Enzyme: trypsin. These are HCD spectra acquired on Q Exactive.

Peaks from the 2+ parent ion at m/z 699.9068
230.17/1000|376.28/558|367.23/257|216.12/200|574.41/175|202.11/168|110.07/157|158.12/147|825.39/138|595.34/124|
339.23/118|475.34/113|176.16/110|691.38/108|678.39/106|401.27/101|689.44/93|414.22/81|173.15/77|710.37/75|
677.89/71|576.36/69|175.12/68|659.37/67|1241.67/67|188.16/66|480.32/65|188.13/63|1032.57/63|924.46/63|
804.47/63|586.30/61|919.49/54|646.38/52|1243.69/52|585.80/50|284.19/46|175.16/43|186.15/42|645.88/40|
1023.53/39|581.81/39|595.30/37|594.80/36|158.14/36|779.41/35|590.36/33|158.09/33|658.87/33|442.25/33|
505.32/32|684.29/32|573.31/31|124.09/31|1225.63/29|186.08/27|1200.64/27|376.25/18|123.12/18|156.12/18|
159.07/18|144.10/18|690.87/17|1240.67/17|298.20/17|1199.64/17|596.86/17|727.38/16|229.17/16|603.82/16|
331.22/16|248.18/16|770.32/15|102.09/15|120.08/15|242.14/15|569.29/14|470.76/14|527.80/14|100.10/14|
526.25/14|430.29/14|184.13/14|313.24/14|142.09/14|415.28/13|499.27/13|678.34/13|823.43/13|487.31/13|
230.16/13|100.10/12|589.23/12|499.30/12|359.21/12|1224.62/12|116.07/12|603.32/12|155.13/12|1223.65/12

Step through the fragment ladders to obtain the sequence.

Precursor (2+) at m/z 699.9068: neutral mass 1397.799 Da.

y-ion series, C-terminus onward, starting at 19.018 (water plus a proton):
y1 376.28: +357.26 = K(+229.16)
y2 475.34: +99.06 = V
y3 574.41: +99.07 = V
y4 689.44: +115.03 = D
y5 804.47: +115.03 = D
y6 919.49: +115.02 = a gap consistent with D
y7 1032.57: +113.08 = L/I
How far from the last y ion to MH+? 366.24 = H with the terminal +229.16

Stepping through the b ions from the N-terminus, beginning from a proton (1.007):
b1 367.23: +366.22 = H with the terminal +229.16
b2 480.32: +113.09 = L/I
b3 595.34: +115.02 = a gap consistent with D
b4 710.37: +115.03 = D
b5 825.39: +115.02 = D
b6 924.46: +99.07 = V
b7 1023.53: +99.07 = V
Remaining mass between the last b ion and MH+ - H2O: 357.27 = K(+229.16)

Result: [TMT6plex]-HL[115.02]DDVVK[TMT6plex], incomplete where a mass is shown. L = Leu or Ile.

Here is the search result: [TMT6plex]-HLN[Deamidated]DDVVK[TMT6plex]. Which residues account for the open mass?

N[Deamidated] weighs 115.027, for the gap of 115.02.
Total: 1397.792 Da calculated, 1397.799 Da from the precursor.

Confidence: confident
Assigned peaks: tag ion = 230.17, y1+ = 376.28, b1+ = 367.23, y3+ = 574.41, imm H = 110.07, b5+ = 825.39, b3+ = 595.34, a1+ = 339.23, y2+ = 475.34, y4+ = 689.44, b4+ = 710.37, b2+ = 480.32, y7+ = 1032.57, b6+ = 924.46, y5+ = 804.47, y6+ = 919.49, b7+ = 1023.53